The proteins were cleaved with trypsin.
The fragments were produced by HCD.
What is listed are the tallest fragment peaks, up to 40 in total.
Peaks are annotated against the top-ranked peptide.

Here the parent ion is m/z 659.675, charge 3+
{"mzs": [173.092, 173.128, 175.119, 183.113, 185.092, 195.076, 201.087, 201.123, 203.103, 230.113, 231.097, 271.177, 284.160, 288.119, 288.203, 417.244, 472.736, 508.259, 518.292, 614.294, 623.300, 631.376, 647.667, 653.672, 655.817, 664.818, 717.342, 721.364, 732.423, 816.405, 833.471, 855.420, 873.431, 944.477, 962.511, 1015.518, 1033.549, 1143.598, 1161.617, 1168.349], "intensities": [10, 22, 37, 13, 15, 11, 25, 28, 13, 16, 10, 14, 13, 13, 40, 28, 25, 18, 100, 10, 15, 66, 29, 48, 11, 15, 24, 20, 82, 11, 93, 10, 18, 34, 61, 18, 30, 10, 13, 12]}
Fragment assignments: 175.119 = y(1), 288.203 = y(2), 417.244 = y(3), 518.292 = y(4), 631.376 = y(5), 732.423 = y(6), 833.471 = y(7), 962.511 = y(8), 1033.549 = y(9), 1161.617 = y(11), 201.123 = b(2), 717.342 = b(7), 816.405 = b(8), 873.431 = b(9), 271.177 = y(2)-17, 1143.598 = y(11)-18, 183.113 = b(2)-18, 284.160 = b(3)-18, 855.420 = b(9)-18, 173.128 = a(2), 653.672 = precursor-18(3+), 173.092 = int(AE-28), 185.092 = int(TT-18), 201.087 = int(AE), 203.103 = int(TT), 230.113 = int(TQ), 231.097 = int(ET), 288.119 = int(SAE)
Candidate: VTTQSAEVGAAETTLTELR
Conf.: very strong, 99%
Formula: C82H141N23O33; Share of listed intensity explained: 80%; Cleavages seen: 13 of 18; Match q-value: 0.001; Specificity: one end was not made by the enzyme; Order not shown by the fragments: V1-T2, T3-E7